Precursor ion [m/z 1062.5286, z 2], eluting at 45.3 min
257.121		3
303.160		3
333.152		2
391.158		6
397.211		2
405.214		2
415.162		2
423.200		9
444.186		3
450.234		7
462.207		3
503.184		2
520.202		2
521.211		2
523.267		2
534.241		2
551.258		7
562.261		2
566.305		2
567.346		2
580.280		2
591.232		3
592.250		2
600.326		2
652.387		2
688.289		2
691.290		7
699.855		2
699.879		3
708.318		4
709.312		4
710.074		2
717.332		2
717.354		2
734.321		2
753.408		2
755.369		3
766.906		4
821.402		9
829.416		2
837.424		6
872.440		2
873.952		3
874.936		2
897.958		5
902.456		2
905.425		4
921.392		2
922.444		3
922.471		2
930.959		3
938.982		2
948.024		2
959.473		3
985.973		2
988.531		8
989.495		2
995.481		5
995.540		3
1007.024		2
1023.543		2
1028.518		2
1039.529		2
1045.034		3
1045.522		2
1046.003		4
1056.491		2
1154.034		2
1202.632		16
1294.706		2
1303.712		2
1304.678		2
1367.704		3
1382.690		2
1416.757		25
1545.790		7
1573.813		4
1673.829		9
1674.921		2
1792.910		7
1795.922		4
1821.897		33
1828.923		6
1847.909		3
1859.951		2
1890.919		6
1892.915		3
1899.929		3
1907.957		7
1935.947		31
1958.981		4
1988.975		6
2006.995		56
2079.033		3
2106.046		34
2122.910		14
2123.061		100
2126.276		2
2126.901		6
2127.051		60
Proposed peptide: FFQQPALRDVTIEEFNAV (high, 90%)
Molecular formula: C98H146N24O29 | Precursor error: -12.3 ppm | Cleavages seen: 11 of 17 | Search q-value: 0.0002 | Protein match: Galactokinase (galK, P0A6T4) | Location: 236-253 | Taxon: Escherichia coli | Termini: one end was not made by the enzyme
Fragment annotation: 303.160 = y3; 333.152 = internal FNA; 391.158 = internal EFN; 423.200 = b3; 450.234 = y4; 520.202 = internal EEFN; 523.267 = a4; 534.241 = b4-NH3; 551.258 = b4; 691.290 = y6-NH3; 699.879 = b12-H2O(2+); 708.318 = y6; 821.402 = y7; 829.416 = b14-NH3(2+); 902.456 = b15-H2O(2+); 905.425 = y8-NH3; 922.444 = y8; 959.473 = b16-H2O(2+); 988.531 = b8; 995.481 = b17-NH3(2+); 1202.632 = b10; 1416.757 = b12; 1545.790 = b13; 1573.813 = y14; 1821.897 = b15; 1907.957 = a16; 1935.947 = b16; 1958.981 = y17-H2O; 1988.975 = b17-H2O; 2006.995 = b17

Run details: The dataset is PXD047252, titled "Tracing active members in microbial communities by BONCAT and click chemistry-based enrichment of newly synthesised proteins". The study covers Saccharomyces cerevisiae and Escherichia coli str. K-12 substr. W3110. Conditions of this sample: extract: newly synthesised protein eluate (amino acid-blocked streptavidin beads). Protein cleavage by trypsin. The peptides were measured on Bruker Daltonics timsTOF series.